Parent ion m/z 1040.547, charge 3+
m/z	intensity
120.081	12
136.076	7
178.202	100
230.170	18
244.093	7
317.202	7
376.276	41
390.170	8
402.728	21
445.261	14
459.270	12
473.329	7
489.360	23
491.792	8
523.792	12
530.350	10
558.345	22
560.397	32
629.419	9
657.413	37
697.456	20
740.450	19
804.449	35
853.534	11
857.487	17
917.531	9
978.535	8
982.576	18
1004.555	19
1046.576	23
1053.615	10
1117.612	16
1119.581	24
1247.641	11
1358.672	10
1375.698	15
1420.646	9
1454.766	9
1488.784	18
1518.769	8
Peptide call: (+229.16)-SQIVM(+15.99)LEASAENILQQDFC(+57.02)HAIK(+229.16) (near certain, 99%)
Elemental formula: C130[13C]8H225N33[15N]2O42S2; Monoisotopic mass: 3118.6197 Da; Bond coverage: 19 of 22; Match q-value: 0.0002; Protein: Polyribonucleotide nucleotidyltransferase 1, mitochondrial (Pnpt1, Q8K1R3); Residues: 224-246; Species: Mus musculus; Residues the ladder does not order: S9-N12
Peak annotations:
y1: 376.276
b4: 657.413
b5: 804.449
y3: 560.397
y7: 1119.581
y2: 489.360
b7: 1046.576
b3: 558.345
y4: 697.456
y6: 1004.555
b5-64: 740.450
y10: 1488.784
whole tag: 230.170
b7-64: 982.576
y5: 857.487
b8: 1117.612
y9: 1375.698
b2: 445.261
imm. F: 120.081
y8: 1247.641
b6-64: 853.534
a3: 530.350
y9-17: 1358.672
b8-64: 1053.615
a4: 629.419
b6: 917.531
b12-64: 1454.766
b12: 1518.769
int. M(+15.99)LE: 390.170
b1: 317.202
int. EN: 244.093

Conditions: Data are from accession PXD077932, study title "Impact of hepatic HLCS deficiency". Biological source: Mus musculus. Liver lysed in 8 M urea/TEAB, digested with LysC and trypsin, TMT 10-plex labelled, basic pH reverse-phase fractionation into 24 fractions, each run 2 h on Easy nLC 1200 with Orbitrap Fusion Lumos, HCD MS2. Experimental condition: run type: fraction series; material: liver; genotype: Hlcs floxed; time: 24 h fasted; tmt mix: eGFP-injected control and iCre-injected Hlcs liver knockout; fraction: 5. The proteins underwent trypsin digestion. MS instrument: Orbitrap Fusion Lumos | fragmentation: HCD.